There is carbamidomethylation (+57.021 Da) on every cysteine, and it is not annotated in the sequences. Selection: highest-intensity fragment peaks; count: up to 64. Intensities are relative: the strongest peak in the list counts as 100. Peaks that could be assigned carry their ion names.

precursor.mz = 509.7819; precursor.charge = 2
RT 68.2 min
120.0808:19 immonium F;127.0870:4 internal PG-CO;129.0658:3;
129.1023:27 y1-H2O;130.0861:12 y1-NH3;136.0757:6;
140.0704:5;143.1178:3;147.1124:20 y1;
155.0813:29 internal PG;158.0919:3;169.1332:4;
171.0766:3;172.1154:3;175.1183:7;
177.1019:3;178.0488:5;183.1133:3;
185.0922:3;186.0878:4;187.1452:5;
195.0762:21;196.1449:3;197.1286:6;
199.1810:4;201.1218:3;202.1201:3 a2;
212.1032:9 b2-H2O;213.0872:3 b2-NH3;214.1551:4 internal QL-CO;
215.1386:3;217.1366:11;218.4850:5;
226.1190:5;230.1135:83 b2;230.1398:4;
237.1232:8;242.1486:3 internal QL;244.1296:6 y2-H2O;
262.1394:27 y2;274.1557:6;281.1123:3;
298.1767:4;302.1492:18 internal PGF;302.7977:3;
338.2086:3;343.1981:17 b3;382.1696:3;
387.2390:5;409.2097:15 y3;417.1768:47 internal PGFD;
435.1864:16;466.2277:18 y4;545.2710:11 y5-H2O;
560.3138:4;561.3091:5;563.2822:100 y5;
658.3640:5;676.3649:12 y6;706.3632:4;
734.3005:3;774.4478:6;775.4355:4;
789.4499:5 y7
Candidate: TQLLPGFDK
Confidence: 99%
Could also be: none found
Mass error: -0.2 ppm
Intensity explained: 70%
Bond coverage: 7 of 8
Protein's organism: Proteus mirabilis
Observed mass: 1017.549 Da

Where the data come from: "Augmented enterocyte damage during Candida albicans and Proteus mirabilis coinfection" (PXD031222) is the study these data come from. Species listed for the study: Candida albicans and Proteus mirabilis HI4320. The sample: strain: HI4320; medium: KBM cell culture medium; treatment: none (unconditioned medium); time: 5 h. Peptides were generated by digestion with trypsin. For these measurements the instrument was Q Exactive HF.